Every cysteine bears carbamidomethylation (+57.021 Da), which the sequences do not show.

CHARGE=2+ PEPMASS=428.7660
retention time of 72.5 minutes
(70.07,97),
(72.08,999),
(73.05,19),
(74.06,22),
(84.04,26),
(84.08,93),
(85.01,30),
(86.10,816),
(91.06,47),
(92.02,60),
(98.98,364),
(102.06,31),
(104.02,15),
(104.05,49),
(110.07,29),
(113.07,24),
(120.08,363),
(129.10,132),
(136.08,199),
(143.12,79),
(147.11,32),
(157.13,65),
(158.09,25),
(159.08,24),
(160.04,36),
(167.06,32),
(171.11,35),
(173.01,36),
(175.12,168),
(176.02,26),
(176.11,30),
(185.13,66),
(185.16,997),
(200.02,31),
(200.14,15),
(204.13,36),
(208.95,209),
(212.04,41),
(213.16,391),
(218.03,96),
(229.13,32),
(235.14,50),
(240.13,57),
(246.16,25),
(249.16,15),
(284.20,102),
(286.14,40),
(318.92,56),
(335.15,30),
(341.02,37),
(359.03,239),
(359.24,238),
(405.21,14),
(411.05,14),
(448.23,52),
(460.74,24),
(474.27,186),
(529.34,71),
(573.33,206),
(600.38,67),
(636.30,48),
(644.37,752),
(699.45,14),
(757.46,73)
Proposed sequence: VLAVDLAR (0.99)
Calculated mass: 855.5178 Da
Bonds covered: 7 of 7
Source protein: Alpha-2-macroglobulin homolog (PA4489, Q9HVT2)
Residues: 1222-1229
Organism: Pseudomonas aeruginosa
Observed mass: 855.517 Da
Peaks accounted for:
ion	m/z
y1	175.12
y2	246.16
y3	359.24
y4	474.27
y5	573.33
y6	644.37
y7	757.46
b2	213.16
b3	284.20
y1-NH3	158.09
y2-NH3	229.13
a2	185.16
internal-AV-CO	143.12
internal-LA-CO	157.13
internal-AV	171.11
internal-LA	185.13
internal-AVD	286.14
V immonium	72.08
L/I immonium	86.10

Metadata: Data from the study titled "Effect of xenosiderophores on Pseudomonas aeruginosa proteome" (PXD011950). The sample is from Pseudomonas aeruginosa PAO1. Conditions of this sample: strain: PAO1; material: cell lysate; medium: iron-starvation medium. Proteins were digested with trypsin. Analysis was carried out on Q Exactive.